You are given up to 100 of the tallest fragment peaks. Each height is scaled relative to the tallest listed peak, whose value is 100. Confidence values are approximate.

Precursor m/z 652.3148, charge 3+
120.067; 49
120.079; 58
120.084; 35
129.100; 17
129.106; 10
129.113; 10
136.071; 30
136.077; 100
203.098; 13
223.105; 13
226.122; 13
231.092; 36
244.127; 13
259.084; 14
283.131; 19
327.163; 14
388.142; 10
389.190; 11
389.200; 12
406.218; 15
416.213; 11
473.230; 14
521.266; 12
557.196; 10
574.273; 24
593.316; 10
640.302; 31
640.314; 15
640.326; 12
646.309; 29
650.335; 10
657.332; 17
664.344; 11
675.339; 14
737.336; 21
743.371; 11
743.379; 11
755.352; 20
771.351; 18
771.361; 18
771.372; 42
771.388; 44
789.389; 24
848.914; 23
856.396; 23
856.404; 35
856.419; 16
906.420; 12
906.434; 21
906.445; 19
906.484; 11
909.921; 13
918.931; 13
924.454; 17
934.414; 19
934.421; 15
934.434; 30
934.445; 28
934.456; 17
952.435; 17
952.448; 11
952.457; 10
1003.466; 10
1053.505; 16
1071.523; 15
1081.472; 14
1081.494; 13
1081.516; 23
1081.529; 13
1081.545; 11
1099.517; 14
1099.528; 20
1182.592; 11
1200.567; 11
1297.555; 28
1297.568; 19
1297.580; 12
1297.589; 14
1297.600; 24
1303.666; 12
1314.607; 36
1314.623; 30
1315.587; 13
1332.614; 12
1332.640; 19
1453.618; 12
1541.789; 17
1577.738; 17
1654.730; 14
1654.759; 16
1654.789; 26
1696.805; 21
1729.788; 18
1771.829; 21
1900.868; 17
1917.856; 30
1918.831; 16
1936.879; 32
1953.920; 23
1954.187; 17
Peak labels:
  120.07 y1
  283.13 y2
  640.33 y6
  755.35 y7
  856.40 y8
  1003.47 y9
  1696.81 y14
  848.91 y14²⁺
  675.34 b5
  789.39 b6
  952.45 b7
  1099.52 b8
  1200.57 b9
  1315.59 b10
  737.34 y7-H2O
  388.14 b3-H2O
  657.33 b5-H2O
  771.37 b6-H2O
  934.45 b7-H2O
  1081.52 b8-H2O
  1297.59 b10-H2O
  1654.79 b14-H2O
  909.92 b15-NH3²⁺
  231.09 a2
  924.45 a7
  1071.52 a8
  646.31 parent-H2O³⁺
  416.21 int(TDKA)
  120.08 Imm-F
  129.11 Imm-R
  136.08 Imm-Y
Top candidate: EEFLRNYFTDKAASYT
Est. probability: 99%
PTMs: none
Molecular formula: C89H127N21O29
Calculated monoisotopic mass: 1953.9109 Da
Error: +6.0 ppm
Order not fixed by the main ion series: F3-R5, K11-S14

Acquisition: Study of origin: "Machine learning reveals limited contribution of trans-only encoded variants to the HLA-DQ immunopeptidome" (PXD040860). The sample under study is from Homo sapiens. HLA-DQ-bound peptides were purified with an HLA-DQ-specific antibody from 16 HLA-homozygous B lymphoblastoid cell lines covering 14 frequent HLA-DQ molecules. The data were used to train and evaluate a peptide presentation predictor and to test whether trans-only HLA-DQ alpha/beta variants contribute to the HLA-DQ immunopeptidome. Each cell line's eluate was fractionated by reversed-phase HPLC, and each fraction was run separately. Experimental condition: run type: fraction series; strain: IHW09061; material: HLA-homozygous B lymphoblastoid cells; medium: RPMI with 15% fetal bovine serum and sodium pyruvate; extract: HLA-DQ-bound peptides (SPVL3 antibody affinity eluate); fraction: RP-HPLC fraction 23. A protease was not used on the sample before the peptides were measured. The instrument in this experiment was TripleTOF 5600.